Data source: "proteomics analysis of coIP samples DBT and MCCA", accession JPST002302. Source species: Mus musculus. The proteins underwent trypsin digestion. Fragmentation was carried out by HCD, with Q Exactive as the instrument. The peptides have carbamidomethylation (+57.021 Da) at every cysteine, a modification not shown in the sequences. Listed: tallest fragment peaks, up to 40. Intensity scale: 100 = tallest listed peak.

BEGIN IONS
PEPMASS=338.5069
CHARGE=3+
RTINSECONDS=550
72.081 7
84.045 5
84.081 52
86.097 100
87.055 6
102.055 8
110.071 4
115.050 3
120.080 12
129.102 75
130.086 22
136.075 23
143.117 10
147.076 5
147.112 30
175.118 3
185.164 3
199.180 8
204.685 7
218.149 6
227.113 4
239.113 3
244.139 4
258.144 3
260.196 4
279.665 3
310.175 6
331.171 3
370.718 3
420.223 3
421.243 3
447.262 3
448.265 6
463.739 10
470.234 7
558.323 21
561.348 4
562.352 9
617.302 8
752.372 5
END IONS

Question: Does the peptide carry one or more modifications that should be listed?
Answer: No, none to report.

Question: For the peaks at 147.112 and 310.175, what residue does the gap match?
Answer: A residue mass of 163.063, that of tyrosine (Y), matches the observed gap of 163.063.

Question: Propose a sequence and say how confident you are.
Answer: SSRPEFYK
Confidence in the match: firm, 99%

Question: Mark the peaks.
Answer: 84.045 imm. E-H2O, 84.081 imm. K-NH3, 102.055 imm. E, 120.080 imm. F, 129.102 y1-H2O, 130.086 y1-NH3, 136.075 imm. Y, 147.076 a2, 147.112 y1, 310.175 y2, 331.171 b3, 420.223 y6^2, 463.739 y7^2, 470.234 internal SRPE

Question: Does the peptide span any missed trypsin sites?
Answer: None.

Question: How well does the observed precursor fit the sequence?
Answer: The m/z calculates to 338.5065, so the error is +1.1 ppm.